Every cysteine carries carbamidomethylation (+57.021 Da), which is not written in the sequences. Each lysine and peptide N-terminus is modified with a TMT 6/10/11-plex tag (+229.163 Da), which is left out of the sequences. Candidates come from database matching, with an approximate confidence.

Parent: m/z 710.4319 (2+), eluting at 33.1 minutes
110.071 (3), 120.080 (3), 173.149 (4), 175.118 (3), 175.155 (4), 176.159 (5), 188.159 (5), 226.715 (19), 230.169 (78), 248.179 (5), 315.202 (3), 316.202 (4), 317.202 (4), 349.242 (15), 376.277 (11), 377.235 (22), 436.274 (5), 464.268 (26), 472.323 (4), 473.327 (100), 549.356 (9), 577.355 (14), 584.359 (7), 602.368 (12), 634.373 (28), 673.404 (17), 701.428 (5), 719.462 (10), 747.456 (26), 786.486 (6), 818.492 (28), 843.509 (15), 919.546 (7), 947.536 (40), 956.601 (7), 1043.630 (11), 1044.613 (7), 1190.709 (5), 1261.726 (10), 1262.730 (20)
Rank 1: FSLGLAEPK, confident, 99%
Mods: only the fixed ones; Molecular formula: C61[13C]8H112N12[15N]2O17; Error: -3.3 ppm; Bonds covered: 8 of 8; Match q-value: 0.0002
Peak labels: {"473.327": "y(2)+", "230.169": "cleaved tag", "947.536": "b(7)+", "634.373": "b(4)+", "818.492": "b(6)+", "464.268": "b(2)+", "747.456": "b(5)+", "377.235": "b(1)+", "673.404": "y(4)+", "843.509": "y(6)+", "349.242": "a(1)+", "577.355": "b(3)+", "602.368": "y(3)+", "1043.630": "y(8)+", "376.277": "y(1)+", "719.462": "a(5)+", "549.356": "a(3)+", "584.359": "y(3)-H2O+", "956.601": "y(7)+", "919.546": "a(7)+", "786.486": "y(5)+", "701.428": "parent-H2O++", "436.274": "a(2)+", "120.080": "Imm-F"}

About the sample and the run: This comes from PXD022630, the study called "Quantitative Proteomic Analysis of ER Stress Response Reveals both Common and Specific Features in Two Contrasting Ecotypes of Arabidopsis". The sample originates from Arabidopsis thaliana. The study compares the proteome response to endoplasmic reticulum stress, induced by tunicamycin, in seedlings of two Arabidopsis ecotypes (Col and Ler) differing in stress sensitivity, with a bzip28 bzip60 double mutant in the Col background as a further control. Untreated and treated seedlings were analysed in three biological replicates using TMT isobaric labelling, so each run holds a mix of conditions. Sample conditions: material: whole seedlings. The protein sample was treated with trypsin for digestion. The spectra come from Q Exactive, and fragmentation was by HCD.